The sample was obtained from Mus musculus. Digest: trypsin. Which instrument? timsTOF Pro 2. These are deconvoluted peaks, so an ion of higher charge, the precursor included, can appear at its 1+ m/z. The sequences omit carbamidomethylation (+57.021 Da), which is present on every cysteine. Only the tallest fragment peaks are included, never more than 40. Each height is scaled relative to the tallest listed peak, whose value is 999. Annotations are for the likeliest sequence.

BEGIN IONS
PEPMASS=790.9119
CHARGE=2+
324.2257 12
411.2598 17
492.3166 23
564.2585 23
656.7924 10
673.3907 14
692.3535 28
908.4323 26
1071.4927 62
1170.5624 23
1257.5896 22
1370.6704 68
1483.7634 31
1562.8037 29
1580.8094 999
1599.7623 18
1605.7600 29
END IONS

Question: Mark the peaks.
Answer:
324.2257	b3
411.2598	b4
492.3166	b5-H2O
564.2585	y6
673.3907	b6
692.3535	y7
908.4323	y9
1071.4927	y10
1170.5624	y11
1257.5896	y12
1370.6704	y13
1483.7634	y14
1580.8094	p

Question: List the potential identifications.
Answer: PLISVYSEKGESSGK (prob. 99%)

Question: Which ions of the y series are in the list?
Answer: y6, y7, y9, y10, y11, y12, y13 and y14.

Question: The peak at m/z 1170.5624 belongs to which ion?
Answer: m/z 1170.5624, ion y11, the last 11 residues (VYSEKGESSGK), charge 1+.